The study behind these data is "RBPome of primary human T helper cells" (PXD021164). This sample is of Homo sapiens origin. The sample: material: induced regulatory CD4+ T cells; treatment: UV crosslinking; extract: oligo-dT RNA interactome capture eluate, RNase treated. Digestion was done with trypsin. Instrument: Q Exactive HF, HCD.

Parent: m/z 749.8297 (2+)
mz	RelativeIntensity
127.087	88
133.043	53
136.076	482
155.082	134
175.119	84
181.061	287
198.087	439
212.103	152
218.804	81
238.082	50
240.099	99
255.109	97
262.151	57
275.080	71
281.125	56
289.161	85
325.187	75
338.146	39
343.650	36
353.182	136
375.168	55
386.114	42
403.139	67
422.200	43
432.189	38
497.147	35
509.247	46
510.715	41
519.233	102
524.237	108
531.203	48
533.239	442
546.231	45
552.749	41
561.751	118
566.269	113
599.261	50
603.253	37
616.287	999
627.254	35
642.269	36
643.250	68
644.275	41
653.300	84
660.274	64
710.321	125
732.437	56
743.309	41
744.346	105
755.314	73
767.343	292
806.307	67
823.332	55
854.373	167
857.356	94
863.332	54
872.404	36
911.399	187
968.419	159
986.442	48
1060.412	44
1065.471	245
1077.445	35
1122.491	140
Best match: (pyro)-QQIC(cam)NQQPPC(cam)SR 99%
Calculated mass: 1497.6453 Da
Mass error: -0.3 ppm
Intensity explained: 29%
Bond coverage: 9 of 11
Protein match: Zinc finger CCCH-type antiviral protein 1 (ZC3HAV1, Q7Z2W4)
Protein positions: 159-170
Species: Homo sapiens
Measured neutral mass: 1497.645 Da
Assigned peaks: 133.043: C(cam) immonium, 175.119: y1+, 212.103: a2+, 240.099: b2+, 262.151: y2+, 325.187: a3+, 353.182: b3+, 403.139: int(C(cam)NQ), 519.233: y4+, 599.261: y5-NH3+, 616.287: y5+, 627.254: b5+, 744.346: y6+, 755.314: b6+, 872.404: y7+, 986.442: y8+